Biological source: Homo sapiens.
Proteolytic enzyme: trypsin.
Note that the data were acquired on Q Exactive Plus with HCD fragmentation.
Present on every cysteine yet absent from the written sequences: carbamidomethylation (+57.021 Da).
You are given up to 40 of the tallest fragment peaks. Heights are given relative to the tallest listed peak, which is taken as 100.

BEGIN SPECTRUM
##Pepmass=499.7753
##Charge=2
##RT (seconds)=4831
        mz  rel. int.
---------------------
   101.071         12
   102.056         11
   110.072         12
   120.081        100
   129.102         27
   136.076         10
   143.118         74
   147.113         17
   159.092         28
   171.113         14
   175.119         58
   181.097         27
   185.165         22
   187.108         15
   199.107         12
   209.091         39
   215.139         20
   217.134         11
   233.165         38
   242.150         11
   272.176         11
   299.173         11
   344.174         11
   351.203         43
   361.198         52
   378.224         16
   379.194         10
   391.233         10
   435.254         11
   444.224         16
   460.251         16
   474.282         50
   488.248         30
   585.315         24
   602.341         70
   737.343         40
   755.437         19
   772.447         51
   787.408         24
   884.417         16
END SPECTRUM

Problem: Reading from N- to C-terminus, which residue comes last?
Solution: Arginine, symbol R.

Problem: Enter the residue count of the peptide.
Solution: 8 residues long.

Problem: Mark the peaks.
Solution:
175.119	y1
361.198	y2
474.282	y3
602.341	y4
772.447	y6
435.254	y7^2
344.174	y2-17
585.315	y4-17
209.091	b2-18
379.194	b4-18
102.056	a1
199.107	a2
299.173	int. GLQ
101.071	imm Q
159.092	imm W

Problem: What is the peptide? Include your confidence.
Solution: EPGLQIWR
Reliability: confident, 99%

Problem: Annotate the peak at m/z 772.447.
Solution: m/z 772.447 is labelled y6, which refers to the last 6 residues (GLQIWR), charge 1+.

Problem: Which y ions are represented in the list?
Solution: y1, y2, y3, y4, y6 and y7.

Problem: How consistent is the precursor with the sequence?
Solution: Calc. m/z 499.7745, error +1.5 ppm.